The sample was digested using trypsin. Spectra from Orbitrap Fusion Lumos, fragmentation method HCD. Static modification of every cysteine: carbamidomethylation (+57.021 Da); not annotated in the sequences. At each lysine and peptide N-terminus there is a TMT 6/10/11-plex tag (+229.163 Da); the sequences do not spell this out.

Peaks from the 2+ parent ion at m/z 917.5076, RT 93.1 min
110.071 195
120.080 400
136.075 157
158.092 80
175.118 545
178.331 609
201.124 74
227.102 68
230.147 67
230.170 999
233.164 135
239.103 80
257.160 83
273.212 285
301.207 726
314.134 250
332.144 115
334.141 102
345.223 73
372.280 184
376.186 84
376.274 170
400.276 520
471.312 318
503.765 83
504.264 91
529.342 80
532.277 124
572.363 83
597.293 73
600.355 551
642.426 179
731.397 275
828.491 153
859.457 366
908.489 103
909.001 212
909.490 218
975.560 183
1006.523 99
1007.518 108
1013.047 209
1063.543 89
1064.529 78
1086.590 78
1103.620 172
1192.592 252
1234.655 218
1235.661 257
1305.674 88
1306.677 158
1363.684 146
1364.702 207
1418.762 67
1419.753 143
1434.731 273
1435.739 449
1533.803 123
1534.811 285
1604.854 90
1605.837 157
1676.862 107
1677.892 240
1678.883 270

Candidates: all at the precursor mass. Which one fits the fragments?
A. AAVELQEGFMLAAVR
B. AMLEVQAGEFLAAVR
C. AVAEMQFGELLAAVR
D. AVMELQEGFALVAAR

C; AVAEMQFGELLAAVR. Totals of matched b and y ions: 11 for A, 7 for B, 22 for C and 9 for D.

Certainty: 0.99
Fragment annotation: 120.080: imm F, 158.092: y1-NH3, 175.118: y1, 230.170: tag ion, 257.160: y2-NH3, 273.212: a1, 301.207: b1, 334.141: int(FGE), 345.223: y3, 372.280: a2, 400.276: b2, 471.312: b3, 529.342: y5, 572.363: a4, 600.355: b4, 642.426: y6, 731.397: b5, 828.491: y8, 859.457: b6, 908.489: parent-H2O²⁺, 909.001: parent-NH3²⁺, 975.560: y9, 1006.523: b7, 1007.518: b7 iso1, 1063.543: b8, 1086.590: y10-NH3, 1103.620: y10, 1192.592: b9, 1234.655: y11, 1235.661: y11 iso1, 1305.674: b10, 1363.684: y12, 1418.762: b11, 1434.731: y13, 1435.739: y13 iso1, 1533.803: y14